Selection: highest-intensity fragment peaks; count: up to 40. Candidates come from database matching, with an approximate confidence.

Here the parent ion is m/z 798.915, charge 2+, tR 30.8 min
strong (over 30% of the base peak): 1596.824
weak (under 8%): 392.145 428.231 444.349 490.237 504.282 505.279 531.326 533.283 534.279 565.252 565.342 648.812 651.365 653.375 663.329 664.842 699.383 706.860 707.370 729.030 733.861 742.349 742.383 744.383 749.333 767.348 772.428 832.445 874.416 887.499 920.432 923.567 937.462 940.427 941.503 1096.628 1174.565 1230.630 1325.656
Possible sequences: {"LASPYKGIGEC(cam)FVR": 0.99}
Modifications: carbamidomethylation on C11 | Molecular formula: C72H113N19O20S | Calculated mass: 1595.8130 Da | Intensity explained: 71% | Protein match: ADP,ATP carrier protein (ABT, P27080) | Neutral mass: 1595.815 Da
Explained peaks: 767.35 [y6]; 937.46 [y8]; 533.28 [y9 2+]; 1325.66 [y11]; 663.33 [y11 2+]; 706.86 [y12 2+]; 742.38 [y13 2+]; 887.50 [b9]; 749.33 [y6-H2O]; 920.43 [y8-NH3]; 733.86 [y13-NH3 2+]; 699.38 [b7-H2O]; 1596.82 [prec]

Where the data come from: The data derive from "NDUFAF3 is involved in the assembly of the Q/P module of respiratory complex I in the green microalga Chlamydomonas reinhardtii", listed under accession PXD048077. The biological material was derived from Chlamydomonas reinhardtii. The study asks how mitochondrial complex I, including the ferredoxin bridge and carbonic anhydrase domain, is assembled in Chlamydomonas reinhardtii, focusing on the assembly factor NDUFAF3. Mitochondria from a strain with C-terminally 3xFLAG-tagged NDUFAF3 were used for anti-FLAG immunoprecipitations, compared with wild-type mitochondria. Protein G immunoprecipitations with or without TYKY antibodies were also run, and interacting proteins were identified by mass spectrometry. Experimental condition: material: purified mitochondria; extract: immunoprecipitation eluate. The peptides come from proteins digested with trypsin. Source instrument: Q Exactive.